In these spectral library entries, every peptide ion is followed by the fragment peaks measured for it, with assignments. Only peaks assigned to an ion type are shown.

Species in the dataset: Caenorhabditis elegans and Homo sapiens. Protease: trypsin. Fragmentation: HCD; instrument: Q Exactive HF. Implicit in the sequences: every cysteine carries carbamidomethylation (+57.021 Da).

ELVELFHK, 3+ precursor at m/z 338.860
{72.081, 1.000} [imm. V] {84.045, 0.252} [imm. E-H2O] {84.081, 0.231} [imm. K-NH3] {86.097, 0.880} [imm. L/I] {102.055, 0.134} [a1] {110.072, 0.341} [imm. H] {120.081, 0.289} [imm. F] {129.102, 0.195} [y1-H2O]
{130.086, 0.131} [y1-NH3] {147.113, 0.166} [y1] {201.123, 0.200} [int VE-CO] {215.139, 0.165} [a2] {216.122, 0.085} [y3^2] {225.123, 0.072} [b2-H2O] {229.118, 0.146} [int VE] {243.134, 0.030} [b2]
{257.140, 0.043} [int FH-CO] {266.162, 0.128} [y2-H2O] {284.172, 0.208} [y2] {285.135, 0.130} [int FH] {328.182, 0.203} [y5-H2O^2] {386.721, 0.031} [y6^2] {398.219, 0.067} [int LFH] {431.240, 0.128} [y3]
{527.259, 0.037} [int ELFH] {544.326, 0.126} [y4] {655.360, 0.042} [y5-H2O] {673.366, 0.094} [y5]
Reliability: high, 99%